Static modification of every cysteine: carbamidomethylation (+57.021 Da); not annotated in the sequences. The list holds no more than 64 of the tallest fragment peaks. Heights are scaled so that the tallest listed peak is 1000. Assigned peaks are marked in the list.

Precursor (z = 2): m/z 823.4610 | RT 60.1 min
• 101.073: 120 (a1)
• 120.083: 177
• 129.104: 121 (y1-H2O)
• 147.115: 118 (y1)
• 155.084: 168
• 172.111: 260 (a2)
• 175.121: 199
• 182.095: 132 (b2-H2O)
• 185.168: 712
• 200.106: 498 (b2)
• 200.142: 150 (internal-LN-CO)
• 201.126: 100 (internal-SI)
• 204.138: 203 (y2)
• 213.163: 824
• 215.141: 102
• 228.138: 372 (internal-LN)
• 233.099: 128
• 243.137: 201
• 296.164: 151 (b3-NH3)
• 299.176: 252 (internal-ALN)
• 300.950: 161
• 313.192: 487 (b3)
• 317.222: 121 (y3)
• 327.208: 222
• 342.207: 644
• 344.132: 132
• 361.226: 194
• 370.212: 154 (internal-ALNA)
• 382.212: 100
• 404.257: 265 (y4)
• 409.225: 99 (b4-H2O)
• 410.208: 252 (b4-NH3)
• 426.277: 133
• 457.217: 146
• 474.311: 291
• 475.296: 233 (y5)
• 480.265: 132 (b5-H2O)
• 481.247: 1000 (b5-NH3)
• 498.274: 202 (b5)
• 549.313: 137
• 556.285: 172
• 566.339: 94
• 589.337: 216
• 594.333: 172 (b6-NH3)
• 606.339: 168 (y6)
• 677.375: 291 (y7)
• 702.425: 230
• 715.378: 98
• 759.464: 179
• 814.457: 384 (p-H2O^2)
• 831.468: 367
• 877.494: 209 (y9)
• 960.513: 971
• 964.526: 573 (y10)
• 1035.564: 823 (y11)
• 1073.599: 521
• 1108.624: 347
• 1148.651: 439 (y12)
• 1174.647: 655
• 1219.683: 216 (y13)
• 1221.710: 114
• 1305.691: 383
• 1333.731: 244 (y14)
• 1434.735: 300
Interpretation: QALNALASSIAMASLGK
How sure: 99%
Next best: none
Mods: none
Theoretical neutral mass: 1644.8869 Da
Precursor mass error: +12.5 ppm
Intensity explained: 49%
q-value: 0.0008
Protein: Probable glycine dehydrogenase (decarboxylating) subunit 1 (gcvPA, A0A1D2LBI4)
Position in protein: 333-349
Species: Brochothrix thermosphacta
Measured neutral mass: 1644.907 Da
Stretches of unproven order: Q1-A2, S9-I10

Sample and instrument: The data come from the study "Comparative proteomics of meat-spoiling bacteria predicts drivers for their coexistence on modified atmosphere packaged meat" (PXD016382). Sample details: material: bacterial cells; medium: meat simulation medium; time: exponential growth phase. Cleaved with trypsin. Spectra were recorded on Q Exactive HF-X using HCD fragmentation.